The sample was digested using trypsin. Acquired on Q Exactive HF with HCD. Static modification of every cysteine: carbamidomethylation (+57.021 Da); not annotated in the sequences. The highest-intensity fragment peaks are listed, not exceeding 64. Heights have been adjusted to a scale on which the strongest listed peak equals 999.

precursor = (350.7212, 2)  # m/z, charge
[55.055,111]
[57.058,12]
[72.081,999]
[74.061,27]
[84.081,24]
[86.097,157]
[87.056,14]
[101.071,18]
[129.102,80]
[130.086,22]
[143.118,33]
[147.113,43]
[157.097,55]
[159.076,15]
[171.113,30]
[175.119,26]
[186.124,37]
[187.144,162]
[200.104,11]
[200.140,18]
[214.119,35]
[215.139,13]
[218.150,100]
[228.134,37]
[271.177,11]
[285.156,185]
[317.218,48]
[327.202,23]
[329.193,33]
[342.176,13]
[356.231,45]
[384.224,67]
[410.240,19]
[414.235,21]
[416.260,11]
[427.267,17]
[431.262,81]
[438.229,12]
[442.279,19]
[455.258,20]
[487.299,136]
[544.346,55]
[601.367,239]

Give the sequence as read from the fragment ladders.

The precursor appears at m/z 350.7212 with charge 2+; its neutral mass is 699.428 Da.

Take water plus a proton (19.018) as the start and read the y series from the C-terminus:
y1 147.113: +128.095 = K
y2 218.150: +71.037 = A
y3 317.218: +99.068 = V
y4 431.262: +114.044 = N
y5 544.346: +113.084 = L/I
y6 601.367: +57.021 = G
Remainder from the last y ion to MH+: 99.07 = V

Beginning at a proton (1.007), read the b ions from the N-terminus:
b ion 157.097: +156.090 = tentatively R, or G + V, order unknown
b ion 384.224: +227.127 = tentatively A + R, or L/I + N, or Q + V, order unknown
MH+ minus water minus the last b ion: 298.20 = a gap that this step does not resolve

The peptide that matches is VGINVAK, with a calculated mass of 699.428 Da. The steps do not tell L from I, so the letters chosen there are not shown by the ladders.

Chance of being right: 99%
Explained peaks:
m/z 72.081: imm V
m/z 84.081: imm K-17
m/z 86.097: imm L/I
m/z 87.056: imm N
m/z 129.102: a2
m/z 130.086: y1-17
m/z 143.118: internal GI-28
m/z 147.113: y1
m/z 157.097: b2
m/z 171.113: internal GI
m/z 186.124: internal NV-28
m/z 200.140: y2-18
m/z 214.119: internal NV
m/z 218.150: y2
m/z 228.134: internal IN
m/z 285.156: internal GIN
m/z 317.218: y3
m/z 327.202: internal INV
m/z 356.231: a4
m/z 384.224: b4
m/z 414.235: y4-17
m/z 431.262: y4
m/z 544.346: y5
m/z 601.367: y6